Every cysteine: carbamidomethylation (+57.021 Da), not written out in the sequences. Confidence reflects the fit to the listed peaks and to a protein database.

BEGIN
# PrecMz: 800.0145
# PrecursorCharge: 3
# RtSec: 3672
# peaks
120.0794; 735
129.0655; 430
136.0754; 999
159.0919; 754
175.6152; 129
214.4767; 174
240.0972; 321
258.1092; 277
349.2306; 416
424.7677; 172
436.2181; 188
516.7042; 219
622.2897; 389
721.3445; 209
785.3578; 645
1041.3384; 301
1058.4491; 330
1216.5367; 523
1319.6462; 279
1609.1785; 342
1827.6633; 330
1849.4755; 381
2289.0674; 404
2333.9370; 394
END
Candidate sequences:
- EQNSSYADSSLGTSWYWSSSR (90%)
Molecular formula: C103H144N28O39
Calculated mass: 2397.0145 Da
Explained intensity: 47%
Bonds covered: 6 of 20
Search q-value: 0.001
Neutral mass: 2397.022 Da
Interpreted peaks: 436.2181 y4, 622.2897 y5, 785.3578 y6, 1058.4491 y8, 1216.5367 y10, 258.1092 b2, 240.0972 b2-H2O, 136.0754 imm(Y), 159.0919 imm(W)

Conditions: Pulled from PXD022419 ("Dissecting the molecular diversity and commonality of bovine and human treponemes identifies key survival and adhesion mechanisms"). Sample details: material: cell pellet. Protease: trypsin. Instrument of acquisition: Q Exactive.